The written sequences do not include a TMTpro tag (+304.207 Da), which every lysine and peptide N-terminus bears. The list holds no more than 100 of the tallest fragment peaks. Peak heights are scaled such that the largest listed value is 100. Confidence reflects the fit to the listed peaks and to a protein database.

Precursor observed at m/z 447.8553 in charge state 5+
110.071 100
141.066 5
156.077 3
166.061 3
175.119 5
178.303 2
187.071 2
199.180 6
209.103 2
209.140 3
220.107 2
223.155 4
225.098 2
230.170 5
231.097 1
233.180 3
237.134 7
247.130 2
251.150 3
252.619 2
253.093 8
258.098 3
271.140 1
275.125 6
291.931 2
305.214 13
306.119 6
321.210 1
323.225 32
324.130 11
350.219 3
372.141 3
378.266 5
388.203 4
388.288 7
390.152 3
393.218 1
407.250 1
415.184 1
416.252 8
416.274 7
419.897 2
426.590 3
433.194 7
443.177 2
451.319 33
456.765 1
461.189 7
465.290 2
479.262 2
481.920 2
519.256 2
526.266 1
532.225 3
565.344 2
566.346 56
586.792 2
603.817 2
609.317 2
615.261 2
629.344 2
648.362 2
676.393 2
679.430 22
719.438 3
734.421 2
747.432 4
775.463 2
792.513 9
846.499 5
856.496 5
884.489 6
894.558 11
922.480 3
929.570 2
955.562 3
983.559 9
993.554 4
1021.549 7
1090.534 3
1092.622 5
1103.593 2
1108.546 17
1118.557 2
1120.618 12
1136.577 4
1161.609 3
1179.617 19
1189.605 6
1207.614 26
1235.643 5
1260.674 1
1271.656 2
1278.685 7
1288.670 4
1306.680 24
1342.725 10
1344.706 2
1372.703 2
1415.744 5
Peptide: ADHHATNGVVHLIDK (very high)
PTMs: only the fixed ones | Elemental formula: C86[13C]14H161N25[15N]4O28 | Calculated monoisotopic mass: 2234.2417 Da | Error: -0.7 ppm | Matched intensity: 58% | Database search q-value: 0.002 | Species: Mus musculus | Neutral mass: 2234.240 Da | Order not fixed by the main ion series: A1-N7
Peak identities: Imm-H (110.071), internal-HA (209.103), internal-VH-CO (209.140), internal-HL-CO (223.155), internal-DH-CO (225.098), internal-VH (237.134), internal-HH-CO (247.130), internal-HL (251.150), internal-DH (253.093), internal-NGV (271.140), internal-HH (275.125), tag ion (305.214), internal-VHL (350.219), internal-DHH (390.152), y1+ (451.319), internal-DHHA (461.189), y5++ (465.290), internal-HLID (479.262), b11+++ (481.920), b7++ (526.266), y2+ (566.346), y3+ (679.430), y4+ (792.513), y5+ (929.570), b8-H2O+ (1090.534), b8+ (1108.546), a9+ (1179.617), b9-H2O+ (1189.605), b9+ (1207.614), a10+ (1278.685), b10-H2O+ (1288.670), b10+ (1306.680)

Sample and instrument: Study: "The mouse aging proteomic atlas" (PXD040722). Organism: Mus musculus. Digestion enzyme: trypsin. Acquired on Orbitrap Fusion Lumos.